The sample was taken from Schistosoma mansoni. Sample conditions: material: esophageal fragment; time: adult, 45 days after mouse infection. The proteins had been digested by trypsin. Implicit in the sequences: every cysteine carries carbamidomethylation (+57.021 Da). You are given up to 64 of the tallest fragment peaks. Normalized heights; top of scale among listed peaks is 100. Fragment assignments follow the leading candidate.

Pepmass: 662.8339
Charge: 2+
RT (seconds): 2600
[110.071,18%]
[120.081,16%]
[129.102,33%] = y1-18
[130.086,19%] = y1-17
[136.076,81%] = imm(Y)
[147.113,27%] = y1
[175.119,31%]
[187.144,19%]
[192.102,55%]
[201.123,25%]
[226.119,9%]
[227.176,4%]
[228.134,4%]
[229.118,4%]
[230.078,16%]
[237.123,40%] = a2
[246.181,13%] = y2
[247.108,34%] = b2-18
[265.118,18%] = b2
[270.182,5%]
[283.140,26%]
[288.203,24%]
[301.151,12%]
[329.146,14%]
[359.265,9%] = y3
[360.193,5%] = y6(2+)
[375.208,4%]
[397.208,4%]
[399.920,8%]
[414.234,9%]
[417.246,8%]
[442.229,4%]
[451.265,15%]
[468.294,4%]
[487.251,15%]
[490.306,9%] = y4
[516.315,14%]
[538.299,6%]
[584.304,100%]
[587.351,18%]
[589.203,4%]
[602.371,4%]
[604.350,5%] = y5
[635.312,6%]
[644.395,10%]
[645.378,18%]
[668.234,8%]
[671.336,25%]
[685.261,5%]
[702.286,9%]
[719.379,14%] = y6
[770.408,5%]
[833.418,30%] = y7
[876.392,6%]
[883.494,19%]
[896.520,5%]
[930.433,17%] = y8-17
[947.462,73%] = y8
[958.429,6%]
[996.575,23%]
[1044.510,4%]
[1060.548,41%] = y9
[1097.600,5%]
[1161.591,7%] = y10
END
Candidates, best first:
1. YTLNNDNMLVK (99%)
Chemical formula: C57H93N15O19S
Precursor mass error: +3.0 ppm
Cleavages seen: 10 of 10
From protein: Alpha-mannosidase (A0A3Q0KLW3)
Precursor neutral mass: 1323.653 Da
Order taken from the database: none